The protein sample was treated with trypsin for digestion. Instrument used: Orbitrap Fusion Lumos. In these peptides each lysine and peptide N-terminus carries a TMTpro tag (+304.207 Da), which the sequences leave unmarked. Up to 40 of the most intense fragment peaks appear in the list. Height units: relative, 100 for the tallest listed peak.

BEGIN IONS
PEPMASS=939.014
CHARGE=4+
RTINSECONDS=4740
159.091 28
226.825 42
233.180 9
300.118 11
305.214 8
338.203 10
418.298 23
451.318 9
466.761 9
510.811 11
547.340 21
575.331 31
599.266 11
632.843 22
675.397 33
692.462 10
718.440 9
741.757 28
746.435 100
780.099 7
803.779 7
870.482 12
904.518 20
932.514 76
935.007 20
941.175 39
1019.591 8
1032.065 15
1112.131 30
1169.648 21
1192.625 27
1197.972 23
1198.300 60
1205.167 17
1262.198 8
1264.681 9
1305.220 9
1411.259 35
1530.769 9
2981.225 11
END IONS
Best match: LEQAWPDSLADGQLIKDDEGRDQLK - 99%
Molecular formula: C146[13C]21H269N37[15N]6O53
Calculated monoisotopic mass: 3752.0203 Da
Matched intensity: 74%
Bonds covered: 15 of 24
Precursor neutral mass: 3752.027 Da
Peak annotations: immonium W (159.09), internal PDS (300.12), tag ion (305.21), b1 (418.30), y1 (451.32), y6^2 (510.81), b2 (547.34), y7^2 (575.33), internal PDSLAD (599.27), y8^2 (632.84), b3 (675.40), y3 (692.46), a4 (718.44), y14^3 (741.76), b4 (746.44), y15^3 (780.10), y16^3 (803.78), y18^3 (870.48), a5 (904.52), b5 (932.51), y20^3 (941.18), y12^2 (1019.59), y14^2 (1112.13), y15^2 (1169.65), y16^2 (1205.17), y8 (1264.68), y18^2 (1305.22), y20^2 (1411.26), b11 (1530.77)